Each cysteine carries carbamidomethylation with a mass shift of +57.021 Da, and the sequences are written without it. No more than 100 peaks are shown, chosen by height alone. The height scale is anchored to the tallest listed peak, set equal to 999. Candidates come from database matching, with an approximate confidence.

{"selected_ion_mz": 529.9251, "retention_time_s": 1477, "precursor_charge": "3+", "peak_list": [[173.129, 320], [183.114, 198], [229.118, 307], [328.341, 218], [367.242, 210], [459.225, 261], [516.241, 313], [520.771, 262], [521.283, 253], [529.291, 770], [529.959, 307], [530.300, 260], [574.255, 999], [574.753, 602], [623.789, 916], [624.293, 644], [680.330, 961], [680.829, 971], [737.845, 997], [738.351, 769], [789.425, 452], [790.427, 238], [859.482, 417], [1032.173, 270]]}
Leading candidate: LDLVDDEEQARER
ID confidence: probable
Mods: none
Elemental formula: C64H106N20O27
Calculated mass: 1586.7536 Da
Intensity explained: 62%
Bond coverage: 5 of 12
Source protein: GTPase Obg (obg, A0A0D8FXR1)
Residues: 284-296
Stretches of unproven order: E7-R13
Matched peaks: b2 at 229.118; y7 2+ at 459.225; y9 2+ at 574.255; y9 2+ iso1 at 574.753; y10 2+ at 623.789; y10 2+ iso1 at 624.293; y11 2+ at 680.330; y11 2+ iso1 at 680.829; y12 2+ at 737.845; y12 2+ iso1 at 738.351

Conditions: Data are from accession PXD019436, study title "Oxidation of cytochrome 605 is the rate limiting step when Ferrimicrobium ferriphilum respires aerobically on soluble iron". The biological source of the sample is Ferrimicrobium acidiphilum DSM 19497. Proteins were digested with trypsin. Instrument and fragmentation method: Orbitrap Fusion, HCD.